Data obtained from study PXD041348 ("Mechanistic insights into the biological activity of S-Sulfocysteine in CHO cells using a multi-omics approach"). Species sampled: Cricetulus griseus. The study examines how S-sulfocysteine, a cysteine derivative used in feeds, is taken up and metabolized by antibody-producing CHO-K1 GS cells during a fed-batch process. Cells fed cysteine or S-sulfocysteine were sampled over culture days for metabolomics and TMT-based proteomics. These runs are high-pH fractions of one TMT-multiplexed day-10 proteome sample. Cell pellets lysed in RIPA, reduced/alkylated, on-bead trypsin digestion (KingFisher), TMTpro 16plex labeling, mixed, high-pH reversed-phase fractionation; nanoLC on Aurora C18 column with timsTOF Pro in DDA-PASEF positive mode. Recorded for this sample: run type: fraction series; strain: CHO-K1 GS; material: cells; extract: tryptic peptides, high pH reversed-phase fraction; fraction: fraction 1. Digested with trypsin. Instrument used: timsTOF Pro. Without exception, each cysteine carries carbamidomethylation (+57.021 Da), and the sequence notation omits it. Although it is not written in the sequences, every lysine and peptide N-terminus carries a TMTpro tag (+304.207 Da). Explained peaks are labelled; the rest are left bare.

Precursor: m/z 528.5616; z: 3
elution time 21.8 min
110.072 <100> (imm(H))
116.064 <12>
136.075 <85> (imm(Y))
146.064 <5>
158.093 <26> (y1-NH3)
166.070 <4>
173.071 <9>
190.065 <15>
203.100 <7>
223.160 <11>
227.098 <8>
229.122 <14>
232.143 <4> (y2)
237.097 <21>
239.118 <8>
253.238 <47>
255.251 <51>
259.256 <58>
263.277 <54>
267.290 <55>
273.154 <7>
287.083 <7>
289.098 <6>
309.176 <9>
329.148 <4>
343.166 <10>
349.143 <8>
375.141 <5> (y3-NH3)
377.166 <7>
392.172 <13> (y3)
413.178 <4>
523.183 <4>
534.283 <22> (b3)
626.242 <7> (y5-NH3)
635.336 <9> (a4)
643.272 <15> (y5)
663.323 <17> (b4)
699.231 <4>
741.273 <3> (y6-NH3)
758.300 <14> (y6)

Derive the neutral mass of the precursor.
1582.663 Da, which is the difference m/z − 1.00728 multiplied by 3.

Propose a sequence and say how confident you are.
1. GGDEYDNHCGR [fairly high]